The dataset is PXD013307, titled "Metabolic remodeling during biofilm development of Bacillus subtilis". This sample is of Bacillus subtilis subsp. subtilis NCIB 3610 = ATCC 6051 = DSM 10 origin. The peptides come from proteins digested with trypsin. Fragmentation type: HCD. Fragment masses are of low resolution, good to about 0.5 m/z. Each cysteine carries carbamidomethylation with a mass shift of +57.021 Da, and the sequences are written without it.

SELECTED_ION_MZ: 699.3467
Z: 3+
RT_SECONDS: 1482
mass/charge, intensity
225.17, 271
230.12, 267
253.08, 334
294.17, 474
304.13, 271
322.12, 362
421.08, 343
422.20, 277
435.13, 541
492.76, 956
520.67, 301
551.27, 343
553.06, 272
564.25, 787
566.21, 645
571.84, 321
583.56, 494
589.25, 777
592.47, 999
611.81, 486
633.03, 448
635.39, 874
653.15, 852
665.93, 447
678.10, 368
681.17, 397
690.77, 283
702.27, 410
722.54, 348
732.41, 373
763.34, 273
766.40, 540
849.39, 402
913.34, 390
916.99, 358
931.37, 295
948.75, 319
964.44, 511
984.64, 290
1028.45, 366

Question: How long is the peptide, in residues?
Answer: The peptide is 19 residues long.

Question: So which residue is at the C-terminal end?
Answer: That is lysine (K).

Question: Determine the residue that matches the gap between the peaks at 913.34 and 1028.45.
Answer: Gap: 115.11 | Match: aspartate (D) | Residue mass: 115.03

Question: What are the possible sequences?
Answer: KAPSHLEPAHDFISGSQM(+15.99)K (99%)

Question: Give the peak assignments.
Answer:
mz,ion
294.17,y2
553.06,b16-H2O³⁺
566.21,y5
571.84,y15³⁺
583.56,y10²⁺
592.47,b11²⁺
633.03,y17³⁺
653.15,y6
665.93,b12²⁺
722.54,b13²⁺
763.34,b7
766.40,y7
913.34,y8
931.37,b9
948.75,y17²⁺
984.64,y18²⁺
1028.45,y9

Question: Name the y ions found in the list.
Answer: y2, y5, y6, y7, y8, y9, y10, y15, y17 and y18.